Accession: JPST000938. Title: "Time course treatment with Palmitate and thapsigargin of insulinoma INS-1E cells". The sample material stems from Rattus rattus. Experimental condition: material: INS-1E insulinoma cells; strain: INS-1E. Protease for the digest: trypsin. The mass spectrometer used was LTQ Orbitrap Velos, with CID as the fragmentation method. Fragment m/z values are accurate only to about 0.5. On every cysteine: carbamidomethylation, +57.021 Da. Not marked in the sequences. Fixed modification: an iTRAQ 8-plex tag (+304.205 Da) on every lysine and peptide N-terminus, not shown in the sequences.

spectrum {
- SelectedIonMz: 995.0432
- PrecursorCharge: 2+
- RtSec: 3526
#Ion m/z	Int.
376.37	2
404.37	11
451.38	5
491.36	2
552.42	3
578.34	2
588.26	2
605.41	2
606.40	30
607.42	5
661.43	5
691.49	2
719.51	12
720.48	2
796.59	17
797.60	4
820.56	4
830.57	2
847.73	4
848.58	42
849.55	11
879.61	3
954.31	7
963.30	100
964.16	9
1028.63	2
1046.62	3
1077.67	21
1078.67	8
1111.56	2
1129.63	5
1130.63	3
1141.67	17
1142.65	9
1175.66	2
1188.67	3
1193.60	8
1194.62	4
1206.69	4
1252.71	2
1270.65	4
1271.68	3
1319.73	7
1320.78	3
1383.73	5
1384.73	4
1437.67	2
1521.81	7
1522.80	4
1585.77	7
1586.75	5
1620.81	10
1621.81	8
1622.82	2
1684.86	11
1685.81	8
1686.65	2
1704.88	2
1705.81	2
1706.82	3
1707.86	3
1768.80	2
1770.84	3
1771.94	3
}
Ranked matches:
- VSDIEPTM(ox)PFTK, probability 99%
Modifications: oxidation on M8
Chemical formula: C75[13C]14H145N19[15N]2O27S
Theoretical neutral mass: 1988.0750 Da
Matched intensity: 49%
Backbone bonds with an ion: 9 of 11
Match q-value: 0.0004
Neutral mass: 1988.072 Da
Matched peaks: 848.58: b(5), 606.40: b(3), 1141.67: y(7), 796.59: y(4), 719.51: b(4), 404.37: b(1), 849.55: b(5) 13C, 1142.65: y(7) 13C, 1193.60: b(8), 1585.77: y(11), 1521.81: b(11)-NH3, 607.42: b(3) 13C, 1383.73: y(9), 1586.75: y(11) 13C, 451.38: y(1), 797.60: y(4) 13C, 1522.80: b(11)-NH3 13C, 1270.65: y(8), 1384.73: y(9) 13C, 1194.62: b(8) 13C, 820.56: a(5), 1046.62: b(7), 552.42: y(2), 1271.68: y(8) 13C, 1252.71: y(8)-H2O, 1175.66: b(8)-H2O, 720.48: b(4) 13C, 491.36: b(2), 1028.63: b(7)-H2O, 578.34: a(3), 691.49: a(4), 376.37: a(1), 830.57: b(5)-H2O